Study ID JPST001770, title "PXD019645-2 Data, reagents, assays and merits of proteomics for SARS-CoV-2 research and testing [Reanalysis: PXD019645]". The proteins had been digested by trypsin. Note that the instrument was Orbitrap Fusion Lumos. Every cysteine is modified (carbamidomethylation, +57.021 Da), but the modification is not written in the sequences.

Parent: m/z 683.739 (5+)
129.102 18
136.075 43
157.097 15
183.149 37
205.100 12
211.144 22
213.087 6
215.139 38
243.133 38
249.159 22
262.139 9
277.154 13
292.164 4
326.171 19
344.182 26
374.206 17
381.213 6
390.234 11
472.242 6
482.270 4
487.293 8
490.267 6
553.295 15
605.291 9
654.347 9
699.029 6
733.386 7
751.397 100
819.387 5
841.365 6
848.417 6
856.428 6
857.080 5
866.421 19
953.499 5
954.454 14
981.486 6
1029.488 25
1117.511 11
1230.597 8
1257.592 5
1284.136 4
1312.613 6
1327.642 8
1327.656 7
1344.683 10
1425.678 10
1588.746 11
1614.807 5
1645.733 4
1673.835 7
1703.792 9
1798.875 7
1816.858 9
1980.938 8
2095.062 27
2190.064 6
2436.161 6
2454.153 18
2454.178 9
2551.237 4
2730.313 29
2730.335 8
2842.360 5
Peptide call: LETMPLYLEDDIRPDIKDDIYDPTYKDK (0.99)
Elemental formula: C153H236N34O52S
Monoisotopic mass: 3413.6589 Da
Bonds covered: 14 of 27
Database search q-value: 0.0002
Precursor neutral mass: 3413.659 Da
Stretches of unproven order: L1-E2, M4-L6, E9-D11, I12-D18, D19-I20, D27-K28
Interpreted peaks: y(1)-H2O 129.102 | immonium Y 136.075 | int(PL-CO) 183.149 | int(PL) 211.144 | int(PD) 213.087 | a(2) 215.139 | b(2) 243.133 | y(2) 262.139 | y(4)++ 277.154 | int(YK) 292.164 | b(3)-H2O 326.171 | b(3) 344.182 | int(PLY) 374.206 | y(3) 390.234 | int(DIKD) 472.242 | int(DIRP) 482.270 | int(PLYL) 487.293 | int(PTYK) 490.267 | y(4) 553.295 | int(PTYKD) 605.291 | y(5) 654.347 | y(17)+++ 699.029 | y(6)-H2O 733.386 | y(6) 751.397 | b(7) 848.417 | y(21)+++ 856.428 | y(7) 866.421 | y(8) 1029.488 | y(10) 1257.592 | y(21)++ 1284.136 | y(17) 2095.062 | y(20)-H2O 2436.161 | y(20) 2454.178 | y(22) 2730.313